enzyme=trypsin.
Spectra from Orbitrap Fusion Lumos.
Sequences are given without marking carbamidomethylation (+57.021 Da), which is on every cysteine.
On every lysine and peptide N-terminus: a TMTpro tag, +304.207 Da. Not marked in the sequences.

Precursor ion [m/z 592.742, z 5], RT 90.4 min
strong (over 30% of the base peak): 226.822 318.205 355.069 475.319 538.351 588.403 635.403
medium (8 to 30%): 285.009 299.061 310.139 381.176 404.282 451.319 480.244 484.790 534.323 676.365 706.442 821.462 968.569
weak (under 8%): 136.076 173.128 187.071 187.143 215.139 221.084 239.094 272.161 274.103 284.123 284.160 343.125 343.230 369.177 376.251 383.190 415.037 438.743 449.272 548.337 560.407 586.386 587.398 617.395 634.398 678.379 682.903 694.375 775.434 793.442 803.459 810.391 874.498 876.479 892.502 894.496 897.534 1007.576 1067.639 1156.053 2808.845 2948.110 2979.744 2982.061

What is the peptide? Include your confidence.
  VALPPDAVLTVTLSDASLADAPSK [99%]

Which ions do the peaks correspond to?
{"internal DA": 187.071, "internal LT-CO": 187.143, "internal LT": 215.139, "internal ASL": 272.161, "internal SDA": 274.103, "internal PDA": 284.123, "internal PPD": 310.139, "y3^2": 318.205, "internal PPDA": 381.176, "internal PDAV": 383.190, "b1": 404.282, "y1": 451.319, "b2": 475.319, "internal PPDAV": 480.244, "y2": 538.351, "a3": 560.407, "b3": 588.403, "y3-H2O": 617.395, "y3": 635.403, "y4": 706.442, "y5-H2O": 803.459, "y5": 821.462, "y6-H2O": 874.498, "y6": 892.502, "b6": 897.534, "b7": 968.569, "b8": 1067.639}